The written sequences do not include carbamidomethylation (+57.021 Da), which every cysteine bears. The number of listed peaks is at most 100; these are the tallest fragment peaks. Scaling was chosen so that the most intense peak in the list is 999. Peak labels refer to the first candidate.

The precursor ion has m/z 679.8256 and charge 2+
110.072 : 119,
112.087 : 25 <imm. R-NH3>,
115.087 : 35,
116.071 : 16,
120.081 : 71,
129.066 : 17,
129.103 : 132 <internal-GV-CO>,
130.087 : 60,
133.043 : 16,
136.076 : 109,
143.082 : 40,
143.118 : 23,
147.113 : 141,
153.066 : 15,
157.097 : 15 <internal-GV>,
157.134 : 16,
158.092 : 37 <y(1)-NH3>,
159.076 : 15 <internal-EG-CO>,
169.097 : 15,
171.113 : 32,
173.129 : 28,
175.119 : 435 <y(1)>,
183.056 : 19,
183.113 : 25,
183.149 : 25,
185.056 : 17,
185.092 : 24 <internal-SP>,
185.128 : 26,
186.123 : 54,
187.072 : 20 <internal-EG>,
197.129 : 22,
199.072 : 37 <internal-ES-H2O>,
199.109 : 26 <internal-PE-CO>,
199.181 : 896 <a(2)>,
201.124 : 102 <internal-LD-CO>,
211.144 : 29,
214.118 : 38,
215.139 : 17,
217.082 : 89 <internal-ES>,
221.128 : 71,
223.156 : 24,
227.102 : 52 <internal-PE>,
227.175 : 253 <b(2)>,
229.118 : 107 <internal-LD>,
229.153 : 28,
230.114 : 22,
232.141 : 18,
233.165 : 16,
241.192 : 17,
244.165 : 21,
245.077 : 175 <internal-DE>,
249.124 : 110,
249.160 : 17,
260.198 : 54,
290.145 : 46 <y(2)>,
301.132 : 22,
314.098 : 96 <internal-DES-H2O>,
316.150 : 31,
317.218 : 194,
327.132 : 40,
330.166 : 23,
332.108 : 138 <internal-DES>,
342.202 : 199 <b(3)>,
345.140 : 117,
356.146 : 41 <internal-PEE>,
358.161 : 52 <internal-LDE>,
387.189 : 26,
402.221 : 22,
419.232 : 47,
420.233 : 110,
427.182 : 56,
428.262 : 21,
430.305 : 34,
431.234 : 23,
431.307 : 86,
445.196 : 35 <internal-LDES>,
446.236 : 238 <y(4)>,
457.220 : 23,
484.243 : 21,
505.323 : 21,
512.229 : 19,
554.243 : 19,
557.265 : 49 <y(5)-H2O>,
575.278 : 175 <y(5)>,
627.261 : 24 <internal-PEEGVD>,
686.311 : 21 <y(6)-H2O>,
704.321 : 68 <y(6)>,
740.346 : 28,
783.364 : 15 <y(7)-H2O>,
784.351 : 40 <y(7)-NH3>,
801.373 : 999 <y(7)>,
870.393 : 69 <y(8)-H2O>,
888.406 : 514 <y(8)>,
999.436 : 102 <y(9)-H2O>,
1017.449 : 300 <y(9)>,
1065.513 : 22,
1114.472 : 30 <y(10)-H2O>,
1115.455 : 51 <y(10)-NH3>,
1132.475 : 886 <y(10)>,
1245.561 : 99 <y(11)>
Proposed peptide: LLDESPEEGVDR
Probability correct: 0.99
Molecular formula: C56H91N15O24 | Share of listed intensity explained: 73% | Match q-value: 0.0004 | Source protein: Unconventional myosin-IXa isoform X1 (LOC118274396, A0A9R0DC63) | Location: 1786-1797 | Protein's organism: Spodoptera frugiperda | Observed mass: 1357.637 Da | Residues whose order the peaks leave open: G9-V10

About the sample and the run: Organisms in this study: Spodoptera frugiperda and Trichoplusia ni. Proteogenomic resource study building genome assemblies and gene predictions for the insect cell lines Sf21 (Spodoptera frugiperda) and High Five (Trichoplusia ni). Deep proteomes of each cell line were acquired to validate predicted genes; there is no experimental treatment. The sample: strain: Sf21; material: cells; extract: tryptic peptides, high pH reversed-phase prefractionated; method: MaxQuant Andromeda peak list, HCD FTMS. The protein sample was treated with trypsin for digestion. Multiply charged fragments may be listed at their singly charged m/z, since the data were charge-deconvoluted.